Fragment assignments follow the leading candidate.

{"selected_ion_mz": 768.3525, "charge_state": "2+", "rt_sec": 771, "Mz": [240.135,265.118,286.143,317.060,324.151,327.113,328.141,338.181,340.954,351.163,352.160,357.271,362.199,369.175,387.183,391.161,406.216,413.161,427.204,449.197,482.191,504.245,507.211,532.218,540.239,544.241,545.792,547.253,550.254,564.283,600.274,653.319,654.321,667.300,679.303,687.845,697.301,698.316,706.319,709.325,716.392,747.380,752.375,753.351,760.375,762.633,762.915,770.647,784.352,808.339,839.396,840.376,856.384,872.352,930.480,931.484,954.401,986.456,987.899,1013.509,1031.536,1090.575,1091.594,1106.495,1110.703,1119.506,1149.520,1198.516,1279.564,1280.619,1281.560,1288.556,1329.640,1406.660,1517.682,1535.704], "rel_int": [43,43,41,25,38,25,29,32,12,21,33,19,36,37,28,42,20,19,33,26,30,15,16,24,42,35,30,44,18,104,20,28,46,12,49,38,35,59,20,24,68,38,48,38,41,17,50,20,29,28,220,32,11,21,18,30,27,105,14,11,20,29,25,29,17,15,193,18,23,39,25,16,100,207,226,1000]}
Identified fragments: [(338.181, "y2"), (564.283, "y4"), (839.396, "y7"), (986.456, "y8"), (1149.520, "y9"), (1406.660, "y11"), (387.183, "b3"), (550.254, "b4"), (784.352, "b6"), (1198.516, "b10"), (547.253, "y4-NH3"), (240.135, "b2-H2O"), (369.175, "b3-H2O"), (679.303, "b5-H2O"), (1535.704, "parent")]
Call: EKEYFSSTPEYR 99%
Theoretical neutral mass: 1534.6940 Da | Mass error: -2.3 ppm | Share of listed intensity explained: 51% | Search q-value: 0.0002 | Order not fixed by the main ion series: K2-E3, S7-T8, P9-E10, Y11-R12

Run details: The sample was taken from Nicotiana benthamiana. The sample: material: leaf; treatment: TurboID-EYFP-p14 (bait); extract: streptavidin enrichment of biotinylated proteins; dose: 200 µM biotin; time: 40 h post-infiltration plus 6 h biotin; method: timsTOF Pro 2, DDA. For digestion, trypsin was used.